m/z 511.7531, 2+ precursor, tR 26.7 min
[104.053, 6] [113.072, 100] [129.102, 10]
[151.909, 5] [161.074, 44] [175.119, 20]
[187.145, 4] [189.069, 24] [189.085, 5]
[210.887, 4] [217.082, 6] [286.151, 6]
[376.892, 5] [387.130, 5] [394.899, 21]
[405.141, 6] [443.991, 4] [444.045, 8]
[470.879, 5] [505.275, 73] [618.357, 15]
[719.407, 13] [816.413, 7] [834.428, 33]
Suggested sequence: GMDTITTQR (prob. 0.99)
Chemical formula: C40H71N13O16S
Error: +5.3 ppm
Intensity explained: 61%
Bonds covered: 5 of 8
Protein: C4-type zinc ribbon domain-containing protein (HMPREF9195_02183, A0AA87NQI1)
Position in protein: 82-90
Residues whose order the peaks leave open: G1-M2, T6-Q8
Annotation:
mz,ion
104.053,imm(M)
161.074,a2
175.119,y1
189.069,b2
189.085,int DT-CO
217.082,int DT
286.151,y2-NH3
387.130,b4-H2O
405.141,b4
505.275,y4
618.357,y5
719.407,y6
816.413,y7-H2O
834.428,y7

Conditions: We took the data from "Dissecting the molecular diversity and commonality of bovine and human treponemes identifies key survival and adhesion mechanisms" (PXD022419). Conditions of this sample: material: cell pellet. Protease for the digest: trypsin. Recorded on Q Exactive.